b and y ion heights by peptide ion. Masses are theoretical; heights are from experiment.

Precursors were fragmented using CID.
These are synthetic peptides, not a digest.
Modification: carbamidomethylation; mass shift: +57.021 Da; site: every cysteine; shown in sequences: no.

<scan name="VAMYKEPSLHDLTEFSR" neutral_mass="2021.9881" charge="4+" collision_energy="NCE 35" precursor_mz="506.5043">
<mz_array>641.980 651.328 636.308 409.219 434.554 171.113 639.310 807.895 538.262 462.236 538.933 495.918 743.374 692.850 752.394 602.801 262.151 520.267 410.207 361.681 722.354 618.301 477.569 593.312 205.113 424.541 867.421 465.217 587.955 175.119 320.158 302.153 616.966 715.849 779.897 559.285 297.159 578.795 269.635 402.203 386.199 434.214 335.498 373.193 881.429 1019.523 819.407 906.439 1004.480 510.265</mz_array>
<intensity_array>1000 868 644 538 379 368 343 332 304 301 285 274 254 234 220 191 189 157 145 138 127 110 102 95 90 82 79 78 77 61 59 57 53 51 48 41 37 34 23 22 19 17 15 13 12 6 5 5 2 2</intensity_array>
<label>"y16^3" "y11^2" "b11^2" "y3" "y11^3" "b2" "y5" "b14^2" "y4" "b12^3" "b14^3" "b13^3" "b13^2" "b12^2" "y6" "y10^2" "y2" "y13^3" "b7^2" "b6^2" "b6" "y15^3" "y12^3" "b5" "y3^2" "b11^3" "y7" "b4" "b15^3" "y1" "y5^2" "b3" "b16^3" "y12^2" "y13^2" "y9^2" "b5^2" "b10^2" "y4^2" "y10^3" "b10^3" "y7^2" "y8^3" "y9^3" "b15^2" "b9" "b7" "b8" "y8" "b9^2"</label>
</scan>

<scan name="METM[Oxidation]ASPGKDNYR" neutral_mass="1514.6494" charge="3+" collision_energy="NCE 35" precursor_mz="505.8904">
<mz_array>628.290 692.812 261.090 425.214 577.767 468.730 567.252 452.225 849.421 667.243 362.138 580.211 504.249 475.210 695.347 532.723 376.688 752.369 348.177 175.119 338.182 284.130 1007.490 936.453 589.744 671.276 764.295 821.317 509.173 1064.439 1154.526 949.412</mz_array>
<intensity_array>1000 449 102 95 66 41 36 24 19 15 12 10 9 8 7 6 6 5 4 3 3 3 3 3 2 2 1 1 1 1 1 1</intensity_array>
<label>"y11^2" "y12^2" "b2" "y7^2" "y10^2" "y8^2" "y4" "y3" "y7" "b6" "b3" "b5" "y9^2" "b9^2" "y5" "b10^2" "y6^2" "y6" "y5^2" "y1" "y2" "y4^2" "y9" "y8" "b11^2" "b12^2" "b7" "b8" "b4" "b10" "y10" "b9"</label>
</scan>

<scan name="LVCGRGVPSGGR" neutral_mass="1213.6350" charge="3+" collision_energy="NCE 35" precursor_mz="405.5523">
<mz_array>501.749 371.705 473.247 237.127 213.160 742.403 421.733 551.283 373.190 376.194 393.222 643.334 289.162 322.171 520.769 420.231 463.747 175.119 315.172 293.660 232.140 430.212 586.313 629.337</mz_array>
<intensity_array>1000 379 352 297 149 120 83 77 65 47 44 31 23 14 11 10 8 6 4 4 3 3 2 1</intensity_array>
<label>"y10^2" "b7^2" "y5" "y5^2" "b2" "b7" "y9^2" "y11^2" "b3" "y4" "y8^2" "b6" "y3" "b6^2" "b11^2" "b8^2" "b9^2" "y1" "y7^2" "b5^2" "y2" "b4" "b5" "y7"</label>
</scan>

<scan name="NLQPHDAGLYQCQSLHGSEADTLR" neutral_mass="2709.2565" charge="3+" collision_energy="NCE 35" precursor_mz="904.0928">
<mz_array>848.411 1003.961 1161.514 985.470 356.193 791.389 619.302 389.251 575.315 967.955 960.445 801.370 833.390 704.357 705.331 1185.586 1098.554 493.239 946.474 504.278 776.369 1237.596 417.199 1212.038 1242.072 657.326 593.297 1109.537 1313.644 288.161 288.203 590.305 1525.685 555.272 1764.797 1397.627 699.317 763.346 473.741 1725.801 1298.614 1473.675 1612.717 396.198 453.246 353.169</mz_array>
<intensity_array>1000 870 515 497 416 356 343 321 277 276 261 233 208 201 192 170 151 149 125 121 119 115 110 101 97 86 84 82 65 64 64 62 60 56 54 46 45 44 42 38 29 25 18 16 14 12</intensity_array>
<label>"y8" "b18^2" "b21^2" "y9" "b3" "y7" "b11^2" "y3" "y5" "y17^2" "b17^2" "y14^2" "b8" "y6" "b6" "y11" "y10" "y9^2" "b9" "y4" "b7" "b11" "b8^2" "b22^2" "y22^2" "y12^2" "y11^2" "b10" "y12" "y5^2" "y2" "b5" "b13" "b10^2" "y15" "b12" "b12^2" "b13^2" "b9^2" "b15" "y23^2" "y13" "b14" "y7^2" "b4" "b6^2"</label>
</scan>

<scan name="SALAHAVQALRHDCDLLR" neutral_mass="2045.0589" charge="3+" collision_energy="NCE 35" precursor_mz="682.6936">
<mz_array>852.442 783.912 887.960 748.394 823.397 401.287 650.362 676.345 944.502 551.294 480.257 698.859 272.160 936.481 343.198 879.939 634.830 928.431 791.372 628.355 849.458 542.769 778.421 559.825 765.883 425.233 481.775 516.314 276.150 288.203 962.542 980.021 685.868 396.189 201.147 1118.643 1268.653 1084.532 1530.759 1370.729</mz_array>
<intensity_array>1000 832 453 364 267 202 181 143 132 114 105 104 101 96 87 75 74 67 62 61 58 49 42 40 36 26 25 23 20 19 19 16 14 12 11 10 5 4 4 1</intensity_array>
<label>"y14^2" "y13^2" "y15^2" "y12^2" "b15^2" "y3" "b7" "y5" "y16^2" "b6" "b5" "y11^2" "b3" "b17^2" "b4" "b16^2" "y10^2" "y7" "y6" "b12^2" "b9" "y8^2" "b8" "b11^2" "b14^2" "b9^2" "b10^2" "y4" "b6^2" "y2" "b10" "y17^2" "b13^2" "y6^2" "y3^2" "b11" "y10" "y8" "b14" "b13"</label>
</scan>

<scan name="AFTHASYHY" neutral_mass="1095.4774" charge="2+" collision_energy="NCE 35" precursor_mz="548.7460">
<mz_array>458.209 439.693 640.273 389.169 389.680 777.331 878.379 778.352 569.235 528.257 513.227 319.140 457.219 320.160 219.113 915.411 482.203 615.289 182.081 285.121 1025.448 229.113</mz_array>
<intensity_array>1000 808 526 465 465 328 271 261 250 185 180 168 138 102 89 86 67 52 37 7 3 2</intensity_array>
<label>"b8^2" "y7^2" "y5" "y6^2" "b7^2" "y6" "y7" "b7" "y4" "b5" "y8^2" "y2" "b4" "b3" "b2" "b8" "y3" "b6" "y1" "y4^2" "y8" "b4^2"</label>
</scan>

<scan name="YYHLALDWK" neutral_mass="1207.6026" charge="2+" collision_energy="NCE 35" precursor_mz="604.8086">
<mz_array>876.425 333.192 441.745 745.424 632.340 882.483 464.193 577.277 761.398 561.303 648.314 523.277 1062.504 448.219 327.134 1045.547 289.142 373.216 281.155</mz_array>
<intensity_array>1000 818 727 281 266 261 239 150 98 89 88 78 59 58 34 9 5 2 2</intensity_array>
<label>"b7" "y2" "y7^2" "y6" "y5" "y7" "b3" "b4" "b6" "y4" "b5" "y8^2" "b8" "y3" "b2" "y8" "b4^2" "y6^2" "y4^2"</label>
</scan>

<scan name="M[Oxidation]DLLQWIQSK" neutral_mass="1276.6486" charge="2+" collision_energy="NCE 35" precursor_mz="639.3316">
<mz_array>789.425 661.367 902.509 376.154 617.296 475.287 489.238 916.460 263.070 362.203 1015.594 1044.518 803.376 331.187 234.145 1131.550 1130.620 508.300 395.216 451.758</mz_array>
<intensity_array>1000 807 787 668 379 376 370 359 328 318 238 234 215 141 129 84 38 29 6 4</intensity_array>
<label>"y6" "y5" "y7" "b3" "b5" "y4" "b4" "b7" "b2" "y3" "y8" "b8" "b6" "y5^2" "y2" "b9" "y9" "y8^2" "y6^2" "y7^2"</label>
</scan>

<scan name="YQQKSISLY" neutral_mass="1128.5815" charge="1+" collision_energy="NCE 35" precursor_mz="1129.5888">
<mz_array>948.515 748.399 835.431 710.408 635.315 420.188 548.283 838.467 966.525 582.313 495.281 382.197</mz_array>
<intensity_array>1000 442 207 127 111 91 82 80 26 9 4 1</intensity_array>
<label>"b8" "b6" "b7" "y6" "b5" "b3" "b4" "y7" "y8" "y5" "y4" "y3"</label>
</scan>

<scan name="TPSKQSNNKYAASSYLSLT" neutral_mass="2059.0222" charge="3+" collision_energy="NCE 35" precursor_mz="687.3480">
<mz_array>914.447 970.989 870.931 610.307 814.389 574.788 493.257 645.826 732.857 857.411 233.150 596.329 841.430 433.266 320.182 887.952 985.506 770.393 912.467 602.316 659.338 931.468 743.368 414.235 542.293 429.209 979.995 372.188 199.108 1075.531 759.875 1290.644 315.166 286.140 1219.607 689.341 1377.676 1203.626 1148.569</mz_array>
<intensity_array>1000 672 664 274 229 165 114 111 43 27 26 26 22 20 19 18 17 16 15 14 11 11 10 9 9 7 5 4 4 2 2 1 1 1 1 1 1 1 1</intensity_array>
<label>"b17^2" "b18^2" "b16^2" "b11^2" "b15^2" "b10^2" "b9^2" "b12^2" "b14^2" "b8" "y2" "y5" "y8" "y4" "y3" "y16^2" "b9" "y7" "y9" "y11^2" "y12^2" "y17^2" "b7" "b4" "b5" "b8^2" "y18^2" "b7^2" "b2" "y10" "y14^2" "b12" "b6^2" "b3" "b11" "b13^2" "b13" "y11" "b10"</label>
</scan>

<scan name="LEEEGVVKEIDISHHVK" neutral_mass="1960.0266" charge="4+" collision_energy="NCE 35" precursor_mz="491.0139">
<mz_array>360.711 243.134 621.317 730.915 530.626 652.870 607.331 605.648 474.767 795.436 520.299 539.288 720.415 304.169 383.240 435.582 260.653 240.810 603.336 572.625 657.309 858.434 418.225 721.375 468.605 835.442 372.177 526.939 246.181 558.241 563.803 756.377 501.219 507.261 402.559 702.404 147.113 859.957 884.472 1013.515 1241.626 789.904 279.152 203.115 948.526 1126.599 192.124 1077.569 174.105 924.479 1441.742</mz_array>
<intensity_array>1000 582 455 366 317 247 241 159 158 154 141 104 95 93 75 73 68 65 63 63 62 59 53 52 50 50 42 39 39 36 36 31 30 28 27 26 22 21 19 18 11 9 7 7 6 4 3 2 1 1 1</intensity_array>
<label>"y6^2" "b2" "b11^2" "y13^2" "y14^3" "y11^2" "y5" "b16^3" "y8^2" "y14^2" "y4" "y9^2" "y6" "y5^2" "y3" "y11^3" "y4^2" "y6^3" "y10^2" "b15^3" "b6" "b15^2" "y7^2" "b13^2" "y12^3" "y7" "b3" "b14^3" "y2" "b5" "b10^2" "b7" "b4" "b9^2" "y10^3" "y12^2" "y1" "y15^2" "b8" "b9" "b11" "b14^2" "y7^3" "y5^3" "y8" "b10" "y3^2" "y9" "y4^3" "y16^2" "b13"</label>
</scan>

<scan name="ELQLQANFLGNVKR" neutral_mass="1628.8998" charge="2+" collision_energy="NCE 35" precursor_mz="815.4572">
<mz_array>1018.579 1146.638 947.542 573.347 686.431 833.499 1259.722 694.394 750.936 371.193 630.365 516.325 484.277 1327.700 303.214 1057.568 683.372 402.282 944.484 612.335 1387.781 1455.795 509.793 1114.589 1228.632 243.134 474.275 728.401 1500.865 417.253</mz_array>
<intensity_array>1000 642 594 594 513 302 302 261 197 174 124 90 84 75 71 68 63 59 52 46 32 22 20 17 15 15 8 6 4 3</intensity_array>
<label>"y9" "y10" "y8" "y5" "y6" "y7" "y11" "y12^2" "y13^2" "b3" "y11^2" "y4" "b4" "b12" "y2" "b9" "b6" "y3" "b8" "b5" "y12" "b13" "y9^2" "b10" "b11" "b2" "y8^2" "b13^2" "y13" "y7^2"</label>
</scan>

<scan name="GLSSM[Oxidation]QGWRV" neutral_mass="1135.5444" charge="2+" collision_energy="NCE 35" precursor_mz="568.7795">
<mz_array>483.727 510.240 274.187 517.288 863.372 492.212 645.347 966.446 879.414 460.267 792.382 440.211 396.695 620.271 677.292 258.145 540.269 171.113 345.177 1019.473 323.177</mz_array>
<intensity_array>1000 836 550 300 293 263 250 202 171 160 138 127 80 76 60 59 49 22 15 12 7</intensity_array>
<label>"y8^2" "b9^2" "y2" "y4" "b8" "b5" "y5" "y8" "y7" "y3" "y6" "y7^2" "y6^2" "b6" "b7" "b3" "y9^2" "b2" "b4" "b9" "y5^2"</label>
</scan>